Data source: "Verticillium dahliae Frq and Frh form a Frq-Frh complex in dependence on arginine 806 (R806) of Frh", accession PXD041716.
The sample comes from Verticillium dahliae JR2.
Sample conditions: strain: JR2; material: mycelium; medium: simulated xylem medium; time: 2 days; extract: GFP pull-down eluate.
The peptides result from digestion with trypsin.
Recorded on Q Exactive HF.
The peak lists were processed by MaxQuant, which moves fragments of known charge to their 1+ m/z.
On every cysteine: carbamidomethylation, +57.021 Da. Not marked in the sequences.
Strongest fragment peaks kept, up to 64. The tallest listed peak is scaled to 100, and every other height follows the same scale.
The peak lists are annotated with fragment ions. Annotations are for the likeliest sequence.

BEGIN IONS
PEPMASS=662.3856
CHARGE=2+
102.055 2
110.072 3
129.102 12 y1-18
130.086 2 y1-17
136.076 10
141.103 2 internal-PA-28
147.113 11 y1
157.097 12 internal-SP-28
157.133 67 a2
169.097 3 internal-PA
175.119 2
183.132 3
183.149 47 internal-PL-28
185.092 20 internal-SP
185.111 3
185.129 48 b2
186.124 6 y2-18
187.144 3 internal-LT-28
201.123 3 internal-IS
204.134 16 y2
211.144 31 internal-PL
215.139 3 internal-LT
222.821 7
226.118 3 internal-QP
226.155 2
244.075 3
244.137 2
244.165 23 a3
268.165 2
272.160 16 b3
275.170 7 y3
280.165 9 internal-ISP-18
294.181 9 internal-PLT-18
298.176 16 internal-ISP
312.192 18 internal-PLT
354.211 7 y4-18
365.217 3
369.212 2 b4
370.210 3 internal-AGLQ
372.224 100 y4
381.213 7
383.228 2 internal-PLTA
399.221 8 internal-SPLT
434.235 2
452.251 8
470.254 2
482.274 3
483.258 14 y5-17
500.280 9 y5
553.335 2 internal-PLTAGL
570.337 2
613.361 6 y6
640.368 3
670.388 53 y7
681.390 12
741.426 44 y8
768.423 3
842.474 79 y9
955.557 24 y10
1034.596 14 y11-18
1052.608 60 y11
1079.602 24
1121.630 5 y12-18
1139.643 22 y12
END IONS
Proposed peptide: AISPLTAGLQPAGK
ID confidence: 0.99
Calculated mass: 1322.7558 Da
Mass error: +0.6 ppm
Bond coverage: 12 of 13
Source protein: Enoyl reductase (ER) domain-containing protein (BJF96_g9515, A0A2J8BQV4)
Residues: 247-260
Protein's organism: Verticillium dahliae
Residues the ladder does not order: A1-I2